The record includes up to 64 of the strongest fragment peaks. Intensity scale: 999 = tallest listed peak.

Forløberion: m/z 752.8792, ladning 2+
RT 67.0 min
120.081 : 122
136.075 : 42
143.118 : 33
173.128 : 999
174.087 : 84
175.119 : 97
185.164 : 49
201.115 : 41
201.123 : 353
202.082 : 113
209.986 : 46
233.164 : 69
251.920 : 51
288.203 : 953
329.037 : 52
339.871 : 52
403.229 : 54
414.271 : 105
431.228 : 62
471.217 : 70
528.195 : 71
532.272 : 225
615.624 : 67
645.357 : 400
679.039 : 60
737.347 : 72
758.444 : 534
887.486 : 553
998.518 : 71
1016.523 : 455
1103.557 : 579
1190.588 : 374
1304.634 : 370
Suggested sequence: SLNSSEEIIEDLR
Match probability: 0.99
Molecular formula: C62H105N17O26; Monoisotopic mass: 1503.7417 Da; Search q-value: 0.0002; From protein: 3,4-dihydroxy-2-butanone 4-phosphate synthase (ribB, A0A2K8UF16); Neutral mass: 1503.744 Da; Order taken from the database: S1-L2
What each peak is:
a2 173.13
int(NS-CO) 174.09
y1 175.12
b2 201.12
int(NS) 202.08
y2 288.20
y3 403.23
b5-H2O 471.22
y4 532.27
y5 645.36
y6 758.44
y7 887.49
y8-H2O 998.52
y8 1016.52
y9 1103.56
y10 1190.59
y11 1304.63

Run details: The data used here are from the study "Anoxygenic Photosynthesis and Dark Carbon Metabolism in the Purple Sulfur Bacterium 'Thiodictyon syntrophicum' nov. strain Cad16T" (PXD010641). This one is from Candidatus Thiodictyon syntrophicum str. Cad16. Recorded for this sample: strain: Cad16T; genome: GCA_002813775.1; material: cells from in situ dialysis bag culture; medium: autotrophic Pfennig's medium II; setting: Lake Cadagno chemocline, in situ. The enzyme used for digestion was trypsin. Tandem mass spectra were obtained on Q Exactive by means of HCD fragmentation.